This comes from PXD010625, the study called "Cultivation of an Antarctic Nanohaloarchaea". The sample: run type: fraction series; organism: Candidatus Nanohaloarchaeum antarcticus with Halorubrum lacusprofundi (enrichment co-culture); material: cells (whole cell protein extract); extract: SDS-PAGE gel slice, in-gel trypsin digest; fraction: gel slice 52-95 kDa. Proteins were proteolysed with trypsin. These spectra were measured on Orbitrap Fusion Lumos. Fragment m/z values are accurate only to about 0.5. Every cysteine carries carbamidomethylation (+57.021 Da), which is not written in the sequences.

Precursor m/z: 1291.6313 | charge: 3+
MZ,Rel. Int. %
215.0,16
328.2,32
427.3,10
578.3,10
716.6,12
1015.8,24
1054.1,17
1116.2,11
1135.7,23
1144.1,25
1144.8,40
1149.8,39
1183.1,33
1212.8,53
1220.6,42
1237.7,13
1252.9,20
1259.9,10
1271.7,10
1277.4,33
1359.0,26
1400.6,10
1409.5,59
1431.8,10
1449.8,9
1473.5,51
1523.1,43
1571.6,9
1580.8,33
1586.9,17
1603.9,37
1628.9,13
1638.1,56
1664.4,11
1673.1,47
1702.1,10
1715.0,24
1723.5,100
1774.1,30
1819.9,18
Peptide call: DVLVTADDVKTYEHPRVDTDATHGSGCTLASAITTR - 0.90
Elemental formula: C162H262N48O60S
Calculated mass: 3871.8647 Da
Error: +1.9 ppm
Intensity explained: 71%
Bond coverage: 17 of 35
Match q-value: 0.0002
Measured neutral mass: 3871.872 Da
Explained peaks:
  215.0 b_2
  328.2 b_3
  427.3 b_4
  716.6 y_14 2+ or b_13-H2O 2+
  1015.8 y_28 3+
  1054.1 y_29 3+
  1116.2 y_31 3+
  1144.1 y_22 2+
  1149.8 y_32 3+
  1212.8 y_23 2+
  1220.6 y_34 3+
  1237.7 y_12
  1277.4 y_24 2+
  1359.0 y_25 2+
  1400.6 y_26-H2O 2+ or y_26-NH3 2+
  1409.5 y_26 2+
  1431.8 y_14
  1449.8 b_13
  1473.5 y_27 2+
  1523.1 y_28 2+
  1571.6 y_29-H2O 2+
  1586.9 b_14
  1603.9 y_16
  1628.9 y_30-H2O 2+
  1638.1 y_30 2+
  1664.4 y_31-H2O 2+
  1673.1 y_31 2+
  1715.0 y_32-H2O 2+
  1819.9 y_18